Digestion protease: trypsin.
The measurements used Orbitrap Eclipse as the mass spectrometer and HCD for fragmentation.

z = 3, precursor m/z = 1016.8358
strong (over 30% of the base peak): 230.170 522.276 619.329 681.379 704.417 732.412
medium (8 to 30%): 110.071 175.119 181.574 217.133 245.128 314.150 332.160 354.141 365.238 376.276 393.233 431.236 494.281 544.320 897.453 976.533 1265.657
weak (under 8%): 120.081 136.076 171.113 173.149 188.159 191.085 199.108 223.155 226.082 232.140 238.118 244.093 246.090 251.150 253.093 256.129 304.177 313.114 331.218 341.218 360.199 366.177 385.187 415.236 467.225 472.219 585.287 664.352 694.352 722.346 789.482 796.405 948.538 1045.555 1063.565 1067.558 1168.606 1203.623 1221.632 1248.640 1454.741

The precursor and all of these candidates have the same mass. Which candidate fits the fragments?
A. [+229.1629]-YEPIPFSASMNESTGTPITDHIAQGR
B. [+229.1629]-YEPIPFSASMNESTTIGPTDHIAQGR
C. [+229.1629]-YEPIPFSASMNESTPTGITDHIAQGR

Option C. Counting the matched b and y ions gives 16 for A, 16 for B and 18 for C.

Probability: 0.99
Peak labels: 110.071 (Imm-H), 120.081 (Imm-F), 136.076 (Imm-Y), 171.113 (internal GI), 175.119 (y1), 199.108 (internal TP), 217.133 (internal PF-CO), 223.155 (internal HI-CO), 226.082 (internal NE-H2O), 230.170 (whole tag), 232.140 (y2), 238.118 (internal PTG-H2O), 244.093 (internal NE), 245.128 (internal PF), 246.090 (internal MN), 251.150 (internal HI), 253.093 (internal DH), 256.129 (internal PTG), 314.150 (internal PFS-H2O), 332.160 (internal PFS), 354.141 (internal TDH), 360.199 (y3), 365.238 (a1), 366.177 (internal DHI), 393.233 (b1), 431.236 (y4), 467.225 (internal ITDH), 494.281 (a2), 522.276 (b2), 544.320 (y5), 585.287 (internal PTGITD), 619.329 (b3), 664.352 (y6-NH3), 681.379 (y6), 704.417 (a4), 732.412 (b4), 796.405 (y7), 897.453 (y8), 948.538 (a6), 976.533 (b6), 1045.555 (b7-H2O), 1063.565 (b7), 1067.558 (y10), 1168.606 (y11), 1203.623 (b9-H2O), 1221.632 (b9), 1248.640 (y12-NH3), 1265.657 (y12)